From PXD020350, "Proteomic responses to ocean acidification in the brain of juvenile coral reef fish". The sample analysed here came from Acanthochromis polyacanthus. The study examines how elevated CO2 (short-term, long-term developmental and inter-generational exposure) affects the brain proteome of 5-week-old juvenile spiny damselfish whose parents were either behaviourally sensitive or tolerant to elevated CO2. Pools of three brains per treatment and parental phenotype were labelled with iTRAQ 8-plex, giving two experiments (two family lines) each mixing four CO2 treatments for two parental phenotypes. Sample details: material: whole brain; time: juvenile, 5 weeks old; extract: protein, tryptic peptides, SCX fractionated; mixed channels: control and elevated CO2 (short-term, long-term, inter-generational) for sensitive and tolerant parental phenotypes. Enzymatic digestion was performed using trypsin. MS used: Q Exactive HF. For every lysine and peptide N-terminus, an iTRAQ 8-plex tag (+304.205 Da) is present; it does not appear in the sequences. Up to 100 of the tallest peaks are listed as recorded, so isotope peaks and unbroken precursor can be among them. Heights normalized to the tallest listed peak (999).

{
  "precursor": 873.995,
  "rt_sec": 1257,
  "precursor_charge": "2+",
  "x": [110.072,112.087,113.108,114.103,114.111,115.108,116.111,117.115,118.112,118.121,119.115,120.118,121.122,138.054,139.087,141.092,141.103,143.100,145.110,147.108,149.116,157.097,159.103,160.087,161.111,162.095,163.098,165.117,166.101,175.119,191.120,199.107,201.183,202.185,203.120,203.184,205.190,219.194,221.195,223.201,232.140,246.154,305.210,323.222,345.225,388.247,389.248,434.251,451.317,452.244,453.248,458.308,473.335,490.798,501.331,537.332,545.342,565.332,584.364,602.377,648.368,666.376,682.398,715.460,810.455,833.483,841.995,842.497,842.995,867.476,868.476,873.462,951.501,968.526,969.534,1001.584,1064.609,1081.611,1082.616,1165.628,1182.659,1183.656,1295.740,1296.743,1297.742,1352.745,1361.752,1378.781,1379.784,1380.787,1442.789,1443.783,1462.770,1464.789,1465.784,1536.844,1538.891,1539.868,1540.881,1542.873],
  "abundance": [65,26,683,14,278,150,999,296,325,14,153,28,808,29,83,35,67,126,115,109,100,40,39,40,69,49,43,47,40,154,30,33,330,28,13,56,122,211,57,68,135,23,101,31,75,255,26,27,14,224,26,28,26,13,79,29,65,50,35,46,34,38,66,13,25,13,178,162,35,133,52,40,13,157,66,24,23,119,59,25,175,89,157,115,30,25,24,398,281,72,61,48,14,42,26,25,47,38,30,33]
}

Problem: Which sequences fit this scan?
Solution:
1) M[+15.9949]LTLTGQHSIIGR - 99%

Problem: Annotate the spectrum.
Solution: 175.12 y1; 232.14 y2; 345.23 y3; 458.31 y4; 545.34 y5; 682.40 y6; 810.46 y7; 867.48 y8; 968.53 y9; 1081.61 y10; 1182.66 y11; 1295.74 y12; 648.37 y12++; 452.24 b1; 565.33 b2; 666.38 b3; 951.50 y9-NH3; 1165.63 y11-NH3; 501.33 b2-CH4SO; 602.38 b3-CH4SO; 715.46 b4-CH4SO; 537.33 a2; 842.00 precursor-CH4SO++; 110.07 imm. H; 112.09 imm. R-NH3; 305.21 tag ion; 113.11 tag reporter; 114.10 tag reporter; 114.11 tag reporter; 115.11 tag reporter; 116.11 tag reporter; 117.12 tag reporter; 118.11 tag reporter; 118.12 tag reporter; 119.12 tag reporter; 120.12 tag reporter; 121.12 tag reporter; 453.25 b1 iso1; 842.50 precursor-CH4SO++ iso1; 843.00 precursor-CH4SO++ iso2; 868.48 y8 iso1; 969.53 y9 iso1; 1082.62 y10 iso1; 1183.66 y11 iso1; 1296.74 y12 iso1; 1297.74 y12 iso2

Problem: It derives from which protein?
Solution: Superoxide dismutase [Cu-Zn] (A0A3Q1F2M8), residues 104 to 116.

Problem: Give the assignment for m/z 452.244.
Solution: m/z 452.244 is b1: the first residue (M), charge 1+.

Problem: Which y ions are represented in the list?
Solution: y1, y2, y3, y4, y5, y6, y7, y8, y9, y10, y11 and y12.